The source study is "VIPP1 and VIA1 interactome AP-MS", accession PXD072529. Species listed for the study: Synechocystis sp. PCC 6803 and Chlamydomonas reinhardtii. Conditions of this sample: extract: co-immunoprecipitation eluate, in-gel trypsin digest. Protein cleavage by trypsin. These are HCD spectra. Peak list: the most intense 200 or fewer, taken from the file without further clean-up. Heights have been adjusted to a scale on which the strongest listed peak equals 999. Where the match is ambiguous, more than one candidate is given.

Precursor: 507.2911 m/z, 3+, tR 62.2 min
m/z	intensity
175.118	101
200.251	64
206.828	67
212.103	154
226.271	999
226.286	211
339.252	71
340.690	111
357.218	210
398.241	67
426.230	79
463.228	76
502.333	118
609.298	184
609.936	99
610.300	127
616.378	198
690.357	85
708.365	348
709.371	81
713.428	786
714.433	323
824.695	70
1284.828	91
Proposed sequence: LEHTQVVPNLTLR 0.99
Mods: none
Chemical formula: C67H114N20O20
Calculated monoisotopic mass: 1518.8518 Da
Matched intensity: 62%
Protein: Uncharacterized protein (CHLRE_12g532050v5, A0A2K3D4W4)
Residues: 860-872
Species: Chlamydomonas reinhardtii
Order not fixed by the main ion series: L1-Q5, L10-L12
Assigned peaks: 175.118: y1, 212.103: int PN, 357.218: y6^2+, 398.241: y7-NH3^2+, 426.230: int PNLT, 463.228: b4-H2O, 502.333: y4, 609.298: b5, 610.300: b5 isotope, 616.378: y5, 690.357: b6-H2O, 708.365: b6, 709.371: b6 isotope, 713.428: y6, 714.433: y6 isotope